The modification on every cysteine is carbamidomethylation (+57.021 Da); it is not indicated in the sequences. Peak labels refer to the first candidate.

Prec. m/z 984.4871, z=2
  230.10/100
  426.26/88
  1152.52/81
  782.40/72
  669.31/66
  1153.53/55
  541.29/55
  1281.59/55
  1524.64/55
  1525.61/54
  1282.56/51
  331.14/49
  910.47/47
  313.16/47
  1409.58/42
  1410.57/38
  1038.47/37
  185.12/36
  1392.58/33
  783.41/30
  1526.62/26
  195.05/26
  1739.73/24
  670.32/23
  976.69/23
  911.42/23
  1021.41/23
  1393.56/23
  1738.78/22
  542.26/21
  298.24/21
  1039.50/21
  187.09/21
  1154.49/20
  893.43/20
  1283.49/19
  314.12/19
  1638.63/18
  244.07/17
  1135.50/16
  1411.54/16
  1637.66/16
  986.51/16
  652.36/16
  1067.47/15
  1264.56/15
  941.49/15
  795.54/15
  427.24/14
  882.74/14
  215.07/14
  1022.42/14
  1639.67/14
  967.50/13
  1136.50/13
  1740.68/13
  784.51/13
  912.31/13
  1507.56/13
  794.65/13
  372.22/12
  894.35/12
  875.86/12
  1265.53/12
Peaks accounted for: y1 +R[+10.0083] 185.12 | y2 +L 298.24 | y3 +Q 426.26 | y4 +D 541.29 | y5 +Q 669.31 | y6 +L 782.40 | y7 +Q 910.47 | y8 +Q 1038.47 | y9 +N 1152.52 | y10 +E 1281.59 | y11 +Q 1409.58 | y12 +D 1524.64 | y13 +L 1637.66 | y14 +T 1738.78 | b2 +TQ 230.10 | b3 +T 331.14 | y5-NH3 652.36 | y7-NH3 893.43 | y8-NH3 1021.41 | y9-NH3 1135.50 | y10-NH3 1264.56 | b3-H2O 313.16 | y6 iso1 783.41 | y7-NH3 iso1 894.35 | y7 iso1 911.42 | y8-NH3 iso1 1022.42 | y8 iso1 1039.50 | y9-NH3 iso1 1136.50 | y9 iso1 1153.53 | y10-NH3 iso1 1265.53 | y10 iso1 1282.56 | y11 iso1 1410.57 | y12 iso1 1525.61 | y13 iso1 1638.63 | y14 iso1 1739.73
Candidate: TQTLDQENQQLQDQLR[+10.0083]
Chance of being right: 99%
Modifications: a heavy SILAC label on R16 | Calculated mass: 1966.9584 Da | Intensity explained: 73% | Backbone bonds with an ion: 14 of 15 | Species: Homo sapiens | Precursor neutral mass: 1966.960 Da

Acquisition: Organism(s): Homo sapiens. MS used: Orbitrap Fusion. Fragments were measured at unit resolution, so match them within 0.5 m/z.